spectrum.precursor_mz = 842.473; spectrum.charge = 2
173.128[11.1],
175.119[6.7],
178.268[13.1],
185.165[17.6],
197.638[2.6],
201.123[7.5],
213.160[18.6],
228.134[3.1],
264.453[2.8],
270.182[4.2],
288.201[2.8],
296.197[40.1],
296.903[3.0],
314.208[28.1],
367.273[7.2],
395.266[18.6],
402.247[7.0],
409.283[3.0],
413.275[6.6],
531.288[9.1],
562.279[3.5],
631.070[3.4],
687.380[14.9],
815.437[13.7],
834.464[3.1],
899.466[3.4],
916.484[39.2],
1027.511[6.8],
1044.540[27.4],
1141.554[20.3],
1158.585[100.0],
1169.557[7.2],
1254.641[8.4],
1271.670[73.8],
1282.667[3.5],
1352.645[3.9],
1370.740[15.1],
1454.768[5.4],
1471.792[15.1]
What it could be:
#1 VLTVINQTQK[+27.9949]ENLR: 90%
PTMs: formylation on K10 | Formula: C72H126N22O24 | Intensity explained: 90% | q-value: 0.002 | From protein: Large ribosomal subunit protein uL29 (RPL35, P42766) | Location: 57-70 | Organism: Homo sapiens
What each peak is: 173.128 TV-28 internal, 175.119 y1, 185.165 a2, 201.123 TV internal, 213.160 b2, 228.134 IN internal, 288.201 y2, 296.197 b3-18, 314.208 b3, 395.266 b4-18, 402.247 y3, 413.275 b4, 531.288 y4, 687.380 y5, 815.437 y6, 899.466 y7-17, 916.484 y7, 1027.511 y8-17, 1044.540 y8, 1141.554 y9-17, 1158.585 y9, 1254.641 y10-17, 1271.670 y10, 1370.740 y11, 1454.768 y12-17, 1471.792 y12

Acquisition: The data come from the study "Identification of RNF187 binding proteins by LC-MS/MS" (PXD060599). The sample analysed here came from Homo sapiens. The sample: strain: human spermatogonial stem cell line; material: cell lysate immunoprecipitate; treatment: Flag-RNF187 bait (anti-Flag IP); genotype: overexpression of Flag-RNF187; medium: DMEM/F-12 with 10% FBS; extract: anti-Flag immunoprecipitation, in-gel tryptic digest. Cleaved with trypsin. MS used: Orbitrap Fusion Lumos. Where isotope peaks gave a fragment's charge, it was converted to its singly charged m/z.